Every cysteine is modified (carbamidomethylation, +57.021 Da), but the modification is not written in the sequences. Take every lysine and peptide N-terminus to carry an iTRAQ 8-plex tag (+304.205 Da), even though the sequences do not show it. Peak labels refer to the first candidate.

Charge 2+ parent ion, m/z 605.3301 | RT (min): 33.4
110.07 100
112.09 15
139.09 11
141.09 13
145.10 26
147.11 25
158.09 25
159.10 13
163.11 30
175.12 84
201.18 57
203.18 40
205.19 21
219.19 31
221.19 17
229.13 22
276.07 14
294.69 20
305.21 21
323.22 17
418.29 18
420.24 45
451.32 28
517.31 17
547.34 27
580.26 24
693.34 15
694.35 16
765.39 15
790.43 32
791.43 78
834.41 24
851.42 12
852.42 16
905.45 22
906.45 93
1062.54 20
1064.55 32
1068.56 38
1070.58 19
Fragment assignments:
175.12,y1 +R
517.31,y5
790.43,y7 +CL
420.24,b1 +D
580.26,b2 +C
693.34,b3 +L
851.42,b5 +AS
158.09,y1-NH3
229.13,y2-NH3
112.09,Imm-R-NH3
Putative peptide: DCLASIAR
Certainty: very high, 98%
Mods: only the fixed ones
Molecular formula: C43[13C]7H88N15[15N]O16S
Calculated mass: 1208.6490 Da
Explained intensity: 24%
Bond coverage: 5 of 7
Precursor neutral mass: 1208.646 Da
Order not fixed by the main ion series: A4-S5, I6-A7

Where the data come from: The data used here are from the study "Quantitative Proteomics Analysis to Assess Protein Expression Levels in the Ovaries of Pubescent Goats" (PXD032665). Sample origin: Capra hircus. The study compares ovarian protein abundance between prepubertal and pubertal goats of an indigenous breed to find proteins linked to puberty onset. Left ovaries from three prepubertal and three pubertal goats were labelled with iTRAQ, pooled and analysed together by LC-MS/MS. Experimental condition: strain: Anhui white goat; material: ovary; itraq mix: prepubertal and pubertal ovaries. Digestion enzyme: trypsin. Instrument = Q Exactive HF.